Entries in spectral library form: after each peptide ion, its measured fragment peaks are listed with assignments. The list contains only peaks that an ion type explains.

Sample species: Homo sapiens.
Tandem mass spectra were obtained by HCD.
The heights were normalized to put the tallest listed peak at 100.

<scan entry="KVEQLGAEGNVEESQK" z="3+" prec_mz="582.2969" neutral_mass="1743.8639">
<productMz>129.067 129.103 147.113 172.072 201.088 229.120 258.109 328.194 357.215 360.184 362.204 371.192 468.249 473.238 485.274 491.248 563.301 598.360 602.280 620.290 638.347 655.379 719.359 726.418 833.403 855.466 873.400 890.424 912.477 1001.455 1002.442 1019.472 1026.523</productMz>
<intensity>8 18 10 9 9 7 11 13 7 6 28 7 7 14 27 42 12 19 20 100 8 37 38 47 18 19 23 44 15 7 13 12 35</intensity>
<ann>"int. GA" "y1-H2O" "y1" "int. GN" "int. AE" "int. VE" "int. EQ" "b6 2+" "b3" "y6 2+" "y3" "int. EQL" "b4-NH3" "y4-H2O" "b4" "y4" "b11 2+" "b5" "y5-H2O" "y5" "b6-NH3" "b6" "y6" "b7" "y7" "b8" "y8-NH3" "y8" "b9" "y9-H2O" "y9-NH3" "y9" "b10"</ann>
</scan>
Estimated confidence: high, 99%

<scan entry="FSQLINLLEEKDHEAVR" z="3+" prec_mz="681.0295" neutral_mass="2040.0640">
<productMz>120.081 175.119 199.181 200.140 207.113 214.155 216.098 217.098 227.176 228.135 235.107 242.150 329.183 341.219 345.158 345.225 363.168 454.304 474.270 476.254 547.766 611.327 613.317 726.354 726.877 783.422 839.962 854.448 983.493 1094.530 1112.534 1225.616</productMz>
<intensity>92 27 15 17 31 10 23 8 10 33 10 7 15 46 20 30 15 9 14 8 9 100 16 37 14 15 8 20 30 12 36 23</intensity>
<ann>"immonium F" "y1" "int. LI-CO" "int. IN-CO" "a2" "int. QL-CO" "int. SQ" "b2-H2O" "int. LI" "int. IN" "b2" "int. QL" "int. SQL" "int. LIN" "b3-H2O" "y3" "b3" "int. LINL" "y4" "b4" "y9-H2O 2+" "y5" "y10 2+" "y6" "y12 2+" "y13 2+" "y14 2+" "y7" "y8" "y9-H2O" "y9" "y10"</ann>
</scan>
Estimated confidence: high, 99%

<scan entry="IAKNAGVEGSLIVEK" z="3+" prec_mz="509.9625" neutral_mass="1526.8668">
<productMz>129.102 147.112 157.133 258.144 276.154 375.223 488.307 538.298 555.323 601.390 654.395 672.377 688.420 745.442 856.474 874.484</productMz>
<intensity>60 34 20 35 35 75 52 18 82 23 36 15 22 100 36 70</intensity>
<ann>"y1-H2O" "y1" "a2" "y2-H2O" "y2" "y3" "y4" "b6-NH3" "b6" "y5" "b7" "y13 2+" "y6" "y7" "y8-H2O" "y8"</ann>
</scan>
Estimated confidence: high, 99%